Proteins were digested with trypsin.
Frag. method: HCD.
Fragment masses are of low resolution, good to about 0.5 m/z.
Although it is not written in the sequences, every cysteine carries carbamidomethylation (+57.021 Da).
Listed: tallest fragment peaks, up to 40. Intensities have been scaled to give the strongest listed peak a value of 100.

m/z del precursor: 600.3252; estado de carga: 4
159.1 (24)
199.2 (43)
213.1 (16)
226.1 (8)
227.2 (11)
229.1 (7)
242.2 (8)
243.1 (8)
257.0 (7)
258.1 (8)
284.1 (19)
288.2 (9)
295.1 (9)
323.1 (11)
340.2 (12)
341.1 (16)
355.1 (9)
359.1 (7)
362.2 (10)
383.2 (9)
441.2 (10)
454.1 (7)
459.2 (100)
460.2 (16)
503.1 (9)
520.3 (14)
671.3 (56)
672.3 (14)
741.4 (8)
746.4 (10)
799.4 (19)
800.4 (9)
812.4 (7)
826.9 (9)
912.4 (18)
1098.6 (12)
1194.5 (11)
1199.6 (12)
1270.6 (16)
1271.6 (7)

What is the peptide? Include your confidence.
{"LLNNKYPDAVATWLKPDPSQK": "99%"}

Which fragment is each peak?
159.1 imm(W), 199.2 a2, 227.2 b2, 257.0 y2-H2O, 258.1 y2-NH3, 323.1 b3-H2O, 341.1 b3, 362.2 y3, 441.2 y4-H2O, 459.2 y4, 460.2 y4 M+1, 671.3 y6, 672.3 y6 M+1, 746.4 b6, 799.4 y7, 826.9 y15 2+, 912.4 y8, 1098.6 y9, 1199.6 y10 or b11, 1270.6 y11, 1271.6 y11 M+1

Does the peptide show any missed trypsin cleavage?
1 found, after K5.